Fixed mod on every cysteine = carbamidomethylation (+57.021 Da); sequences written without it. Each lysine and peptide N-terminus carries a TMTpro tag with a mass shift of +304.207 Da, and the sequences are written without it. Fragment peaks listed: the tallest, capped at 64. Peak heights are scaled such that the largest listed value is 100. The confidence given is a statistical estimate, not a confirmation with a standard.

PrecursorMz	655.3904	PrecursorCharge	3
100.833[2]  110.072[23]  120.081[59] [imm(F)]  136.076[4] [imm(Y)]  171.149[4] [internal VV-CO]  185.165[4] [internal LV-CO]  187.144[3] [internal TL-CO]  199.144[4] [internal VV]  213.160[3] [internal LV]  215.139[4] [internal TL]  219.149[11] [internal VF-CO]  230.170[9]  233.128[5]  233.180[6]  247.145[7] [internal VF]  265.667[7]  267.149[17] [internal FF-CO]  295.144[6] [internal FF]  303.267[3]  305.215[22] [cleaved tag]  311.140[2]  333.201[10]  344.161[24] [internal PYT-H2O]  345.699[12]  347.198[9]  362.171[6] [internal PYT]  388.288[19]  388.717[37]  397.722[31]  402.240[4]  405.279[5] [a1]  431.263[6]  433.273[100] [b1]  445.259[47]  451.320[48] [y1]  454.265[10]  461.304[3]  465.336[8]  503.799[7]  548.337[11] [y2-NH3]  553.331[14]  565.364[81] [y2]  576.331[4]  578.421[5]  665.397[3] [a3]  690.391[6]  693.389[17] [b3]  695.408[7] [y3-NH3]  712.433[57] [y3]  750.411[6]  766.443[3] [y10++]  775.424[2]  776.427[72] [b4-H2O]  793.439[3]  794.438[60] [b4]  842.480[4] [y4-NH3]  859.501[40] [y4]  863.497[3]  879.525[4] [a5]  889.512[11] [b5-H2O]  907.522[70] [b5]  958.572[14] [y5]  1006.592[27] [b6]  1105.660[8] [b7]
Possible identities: {"QPYTLVVFFNK": "confident, 99%"}
Monoisotopic mass: 1963.1428 Da
Precursor mass error: +3.3 ppm
Explained intensity: 73%
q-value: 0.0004
Protein's organism: Homo sapiens
Observed mass: 1963.149 Da
Order not fixed by the main ion series: P2-Y3

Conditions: Origin (species): Homo sapiens. Experimental condition: material: cells; health: childhood B cell precursor acute lymphoblastic leukemia; extract: soluble protein after heat treatment; fraction: 56. The proteins underwent trypsin digestion. The mass spectrometer used was Q Exactive HF, with HCD as the fragmentation method.